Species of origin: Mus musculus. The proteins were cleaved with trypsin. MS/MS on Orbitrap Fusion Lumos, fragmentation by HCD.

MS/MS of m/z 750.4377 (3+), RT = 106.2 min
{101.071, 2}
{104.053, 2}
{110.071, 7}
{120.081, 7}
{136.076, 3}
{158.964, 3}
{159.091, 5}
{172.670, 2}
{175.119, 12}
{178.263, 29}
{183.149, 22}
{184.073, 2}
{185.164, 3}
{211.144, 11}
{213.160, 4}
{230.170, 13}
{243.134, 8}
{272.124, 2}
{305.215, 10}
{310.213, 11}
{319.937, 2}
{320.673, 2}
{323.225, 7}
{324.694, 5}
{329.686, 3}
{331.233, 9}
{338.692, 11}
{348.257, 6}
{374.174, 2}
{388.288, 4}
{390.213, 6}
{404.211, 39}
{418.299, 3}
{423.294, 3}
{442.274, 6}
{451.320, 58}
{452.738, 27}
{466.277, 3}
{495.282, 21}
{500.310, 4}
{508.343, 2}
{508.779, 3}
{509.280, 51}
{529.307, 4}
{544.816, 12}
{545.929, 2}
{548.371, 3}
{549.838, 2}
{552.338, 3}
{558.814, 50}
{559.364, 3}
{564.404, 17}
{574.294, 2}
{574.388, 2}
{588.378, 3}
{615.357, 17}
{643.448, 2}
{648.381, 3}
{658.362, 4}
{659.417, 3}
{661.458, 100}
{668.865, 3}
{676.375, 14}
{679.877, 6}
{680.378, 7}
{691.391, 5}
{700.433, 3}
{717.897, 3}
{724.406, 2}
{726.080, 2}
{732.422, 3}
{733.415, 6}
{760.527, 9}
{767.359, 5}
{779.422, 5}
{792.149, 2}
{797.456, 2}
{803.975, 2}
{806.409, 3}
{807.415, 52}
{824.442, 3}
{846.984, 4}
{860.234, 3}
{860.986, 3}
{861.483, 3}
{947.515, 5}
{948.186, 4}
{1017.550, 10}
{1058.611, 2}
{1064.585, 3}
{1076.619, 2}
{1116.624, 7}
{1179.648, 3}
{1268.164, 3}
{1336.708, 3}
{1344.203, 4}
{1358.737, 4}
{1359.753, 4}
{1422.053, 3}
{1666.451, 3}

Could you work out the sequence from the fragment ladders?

The uncharged mass of the precursor at m/z 750.4377 (3+) is 2248.291 Da.

y ladder, read from the C-terminal end, beginning with water plus a proton (19.018):
y1 451.320: +432.302 = K(+304.21)
y2 564.404: +113.084 = L/I
y3 661.458: +97.054 = P
y4 760.527: +99.069 = V
Remainder from the last y ion to MH+: 1488.77 = a gap of unknown composition

From the N-terminus, the b series, with one proton (1.007) as its origin:
b1 442.274: +441.267 = H with the terminal +304.21
b2 529.307: +87.033 = S
b3 676.375: +147.068 = F
b4 807.415: +131.040 = M
b6 1017.550: +210.135 = a mass that would fit L/I + P
b7 1116.624: +99.074 = V
b9 1358.737: +242.113 = a mass that would fit E + L/I, or N + Q

b 1358.737 plus y 760.527 differs from the neutral mass plus two protons by 131.04 = M

Sequence with mass gaps: (+304.21)-HSFM[gap 210.135]V[gap 242.113]MVPLK(+304.21). L = Leu or Ile.

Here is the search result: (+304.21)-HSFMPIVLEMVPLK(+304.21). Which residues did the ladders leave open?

210.135 Da is PI, whose residues add up to 210.137.
242.113 Da is LE, whose residues add up to 242.127.
Calculated mass 2248.297 Da; observed 2248.291 Da.

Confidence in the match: secure
Peak identities: imm M (104.053), imm H (110.071), imm F (120.081), internal-PI-CO (183.149), internal-IV-CO (185.164), internal-PI (211.144), internal-IV (213.160), internal-LE (243.134), whole tag (305.215), internal-PIV (310.213), b3-H2O^2 (329.686), y3^2 (331.233), b3^2 (338.692), internal-LEM (374.174), b4^2 (404.211), internal-PIVL (423.294), b1 (442.274), y1 (451.320), b5^2 (452.738), b6^2 (509.280), b2 (529.307), internal-PIVLE (552.338), b7^2 (558.814), y2 (564.404), b8^2 (615.357), y3-H2O (643.448), a3 (648.381), b3-H2O (658.362), y3 (661.458), b3 (676.375), b9^2 (679.877), b9^2 13C (680.378), y4 (760.527), a4 (779.422), b4 (807.415), b6 (1017.550), b7 (1116.624), b9 (1358.737)